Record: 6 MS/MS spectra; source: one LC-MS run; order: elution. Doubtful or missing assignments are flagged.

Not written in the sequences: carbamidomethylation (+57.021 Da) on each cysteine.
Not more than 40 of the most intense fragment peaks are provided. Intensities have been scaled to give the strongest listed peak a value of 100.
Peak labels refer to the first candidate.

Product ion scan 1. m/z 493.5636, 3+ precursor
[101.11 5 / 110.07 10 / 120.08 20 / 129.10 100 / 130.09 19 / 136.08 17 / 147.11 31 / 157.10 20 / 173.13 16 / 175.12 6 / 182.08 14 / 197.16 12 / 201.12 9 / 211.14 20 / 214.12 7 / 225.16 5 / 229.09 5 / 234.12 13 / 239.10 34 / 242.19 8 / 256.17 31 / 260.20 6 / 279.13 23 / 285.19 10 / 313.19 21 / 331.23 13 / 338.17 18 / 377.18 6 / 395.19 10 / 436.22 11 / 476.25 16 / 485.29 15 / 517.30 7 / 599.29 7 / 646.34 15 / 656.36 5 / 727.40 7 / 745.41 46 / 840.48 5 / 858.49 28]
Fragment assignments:
y1	147.11
y5	599.29
y1-H2O	129.10
y1-NH3	130.09
a2	234.12
imm(K)	101.11
imm(H)	110.07
imm(F)	120.08
Possible identities:
- NFSSTETLHAEDK, weak, 60%
Probably co-isolated: KLVEADALK, 2+, precursor 493.80. Ions: b2 242.19, y2 260.20, y3 331.23, y5 517.30, y6 646.34, b6 656.36, b7 727.40, y7 745.41, b8 840.48, y8 858.49

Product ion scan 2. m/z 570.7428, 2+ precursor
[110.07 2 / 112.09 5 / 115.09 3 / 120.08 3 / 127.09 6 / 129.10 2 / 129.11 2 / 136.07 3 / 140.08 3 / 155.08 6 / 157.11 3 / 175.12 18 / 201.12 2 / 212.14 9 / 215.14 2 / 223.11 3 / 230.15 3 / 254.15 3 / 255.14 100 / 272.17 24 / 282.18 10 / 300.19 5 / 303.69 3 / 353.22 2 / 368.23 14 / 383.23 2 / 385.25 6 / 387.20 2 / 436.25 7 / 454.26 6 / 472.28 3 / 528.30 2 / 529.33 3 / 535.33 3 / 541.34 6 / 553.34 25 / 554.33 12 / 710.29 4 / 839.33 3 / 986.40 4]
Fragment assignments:
y1	175.12
y3	387.20
y5	710.29
y6	839.33
y7	986.40
b2	155.08
y1-H2O	157.11
a2	127.09
imm(R-NH3)	112.09
imm(F)	120.08
imm(R)	129.11
imm(Y)	136.07
Possible identities:
- GPFECYPDR, very strong, 98%

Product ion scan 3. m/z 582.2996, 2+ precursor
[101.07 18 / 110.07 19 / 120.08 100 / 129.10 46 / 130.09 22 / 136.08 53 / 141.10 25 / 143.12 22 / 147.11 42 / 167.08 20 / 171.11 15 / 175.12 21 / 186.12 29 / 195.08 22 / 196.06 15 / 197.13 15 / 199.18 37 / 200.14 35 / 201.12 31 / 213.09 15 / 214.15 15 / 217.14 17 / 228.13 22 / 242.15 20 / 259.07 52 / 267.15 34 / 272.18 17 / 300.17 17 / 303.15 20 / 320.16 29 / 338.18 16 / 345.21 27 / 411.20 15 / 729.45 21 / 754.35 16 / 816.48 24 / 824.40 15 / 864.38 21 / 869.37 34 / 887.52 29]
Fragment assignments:
y1	147.11
y7	729.45
y8	816.48
y9	887.52
y1-H2O	129.10
y1-NH3	130.09
b2-CH4SO	213.09
b2-H2O	259.07
Possible identities:
- EM[+15.9949]ASGLAEVIK, strong, 90%

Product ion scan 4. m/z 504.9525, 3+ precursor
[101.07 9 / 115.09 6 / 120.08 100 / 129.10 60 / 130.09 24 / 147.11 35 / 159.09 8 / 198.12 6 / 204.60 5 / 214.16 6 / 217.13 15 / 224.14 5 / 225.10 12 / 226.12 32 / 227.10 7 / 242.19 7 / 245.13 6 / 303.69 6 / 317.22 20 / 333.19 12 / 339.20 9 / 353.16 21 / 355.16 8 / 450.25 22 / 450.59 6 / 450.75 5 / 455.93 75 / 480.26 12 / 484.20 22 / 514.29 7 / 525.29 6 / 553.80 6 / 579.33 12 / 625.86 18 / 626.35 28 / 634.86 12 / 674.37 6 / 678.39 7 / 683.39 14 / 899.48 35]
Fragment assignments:
y1	147.11
y3	317.22
y6	674.37
y8	899.48
y8²⁺	450.25
y9²⁺	514.29
y11²⁺	634.86
y12²⁺	683.39
y12³⁺	455.93
b2	245.13
y1-H2O	129.10
y1-NH3	130.09
y2-H2O	242.19
y11-H2O²⁺	625.86
y11-NH3²⁺	626.35
a2	217.13
internal-PQ-CO	198.12
internal-PQ	226.12
internal-PQL	339.20
internal-PQE	355.16
imm(Q)	101.07
imm(F)	120.08
Possible identities:
- FPQLKPQEIDGIK, very strong, 99%

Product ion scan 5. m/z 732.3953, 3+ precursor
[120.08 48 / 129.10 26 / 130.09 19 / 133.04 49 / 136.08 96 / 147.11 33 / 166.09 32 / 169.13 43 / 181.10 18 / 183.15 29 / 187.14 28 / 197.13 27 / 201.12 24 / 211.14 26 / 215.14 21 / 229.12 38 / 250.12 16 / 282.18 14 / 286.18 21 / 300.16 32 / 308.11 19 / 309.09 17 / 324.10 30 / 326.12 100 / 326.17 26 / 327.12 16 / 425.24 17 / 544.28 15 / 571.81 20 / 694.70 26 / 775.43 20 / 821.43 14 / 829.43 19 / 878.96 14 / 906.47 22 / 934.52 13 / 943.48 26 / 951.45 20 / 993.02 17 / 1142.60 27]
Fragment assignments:
y1	147.11
y10	1142.60
y10²⁺	571.81
y15²⁺	829.43
y16²⁺	878.96
y17²⁺	943.48
y18²⁺	993.02
y19³⁺	694.70
b2	211.14
y1-H2O	129.10
y1-NH3	130.09
a2	183.15
internal-EAV	300.16
internal-PVE	326.17
internal-PVEV	425.24
Possible identities:
- IPVEVMAALEPIKDNEEAVK, strong, 90%

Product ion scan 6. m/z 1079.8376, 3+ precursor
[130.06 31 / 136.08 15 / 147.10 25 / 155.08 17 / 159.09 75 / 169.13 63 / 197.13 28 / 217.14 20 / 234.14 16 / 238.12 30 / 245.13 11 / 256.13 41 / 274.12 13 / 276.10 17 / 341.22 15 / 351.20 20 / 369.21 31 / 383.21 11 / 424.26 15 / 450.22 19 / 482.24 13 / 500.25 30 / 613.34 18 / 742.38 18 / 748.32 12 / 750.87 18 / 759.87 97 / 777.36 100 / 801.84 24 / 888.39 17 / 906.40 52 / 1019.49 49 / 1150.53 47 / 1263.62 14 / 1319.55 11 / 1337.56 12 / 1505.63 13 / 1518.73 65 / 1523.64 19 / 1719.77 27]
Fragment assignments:
y2	234.14
y4	450.22
y7	777.36
y8	906.40
y9	1019.49
y10	1150.53
y11	1263.62
y14	1518.73
y14²⁺	759.87
b2	245.13
b12	1337.56
b13	1523.64
b15	1719.77
y8-H2O	888.39
y14-H2O²⁺	750.87
b12-H2O	1319.55
b13-H2O	1505.63
b14-H2O²⁺	801.84
a2	217.14
internal-GP	155.08
internal-PV-CO	169.13
internal-PV	197.13
internal-GPT-H2O	238.12
internal-GPT	256.13
internal-SW	274.12
internal-PVPG	351.20
internal-PGTL	369.21
internal-WPV	383.21
internal-PGTLM	500.25
internal-PGTLMI	613.34
imm(Y)	136.08
imm(W)	159.09
Possible identities:
- LMDYGFHGPTMSWPVPGTLMIEPTESESK, strong, 90%

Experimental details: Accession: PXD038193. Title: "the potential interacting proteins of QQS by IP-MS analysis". Source species: Arabidopsis thaliana. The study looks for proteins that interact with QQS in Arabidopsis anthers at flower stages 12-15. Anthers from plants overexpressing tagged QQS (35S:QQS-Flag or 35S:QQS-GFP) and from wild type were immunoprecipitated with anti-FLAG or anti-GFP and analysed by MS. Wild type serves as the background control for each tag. Experimental condition: material: anthers; time: flower stage 12-15; genotype: wild type; extract: anti-FLAG immunoprecipitation. Cleavage enzyme: trypsin. Peptides were fragmented with HCD and the spectra were recorded on LTQ.